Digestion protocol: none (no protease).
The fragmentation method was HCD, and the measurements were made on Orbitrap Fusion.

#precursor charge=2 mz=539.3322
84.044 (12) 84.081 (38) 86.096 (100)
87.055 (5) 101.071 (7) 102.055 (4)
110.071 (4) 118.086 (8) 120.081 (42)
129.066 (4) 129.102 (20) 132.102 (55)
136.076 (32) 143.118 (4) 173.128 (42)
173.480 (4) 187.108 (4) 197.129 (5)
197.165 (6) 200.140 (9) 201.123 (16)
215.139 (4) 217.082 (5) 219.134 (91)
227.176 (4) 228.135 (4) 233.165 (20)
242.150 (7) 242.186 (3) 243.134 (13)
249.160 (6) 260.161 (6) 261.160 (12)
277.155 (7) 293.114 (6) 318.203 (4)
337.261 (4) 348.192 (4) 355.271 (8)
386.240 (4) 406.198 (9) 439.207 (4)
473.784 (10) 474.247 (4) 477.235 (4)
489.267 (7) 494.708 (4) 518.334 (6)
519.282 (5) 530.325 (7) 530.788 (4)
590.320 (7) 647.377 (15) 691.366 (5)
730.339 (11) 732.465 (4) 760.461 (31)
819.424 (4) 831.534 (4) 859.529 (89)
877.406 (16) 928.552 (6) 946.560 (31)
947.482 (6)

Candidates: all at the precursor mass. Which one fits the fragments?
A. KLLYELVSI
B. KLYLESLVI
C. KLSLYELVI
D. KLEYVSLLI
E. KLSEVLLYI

A.

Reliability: 99%
Peak identities: 86.096 immonium L/I, 219.134 y(2), 859.529 b(7), 132.102 y(1), 84.081 immonium K-17, 136.076 immonium Y, 760.461 b(6), 946.560 b(8), 201.123 y(2)-18, 647.377 b(5), 243.134 internal-EL, 84.044 immonium E-18, 473.784 b(8)^2, 406.198 internal-LYE, 355.271 b(3), 530.325 precursor-18^2, 277.155 internal-LY, 293.114 internal-YE, 518.334 b(4), 249.160 internal-LY-28, 928.552 b(8)-18, 519.282 internal-LLYE, 318.203 y(3), 732.465 a(6), 227.176 internal-LL, 215.139 internal-EL-28, 187.108 internal-VS, 831.534 a(7), 102.055 immonium E, 337.261 b(3)-18, 242.186 b(2)
Probable co-eluting peptide: FLSELTQQL/2 at m/z 539.79, with 260.161 y(2), 261.160 b(2), 348.192 b(3), 477.235 b(4), 489.267 y(4), 590.320 b(5), 691.366 b(6), 819.424 b(7), 947.482 b(8)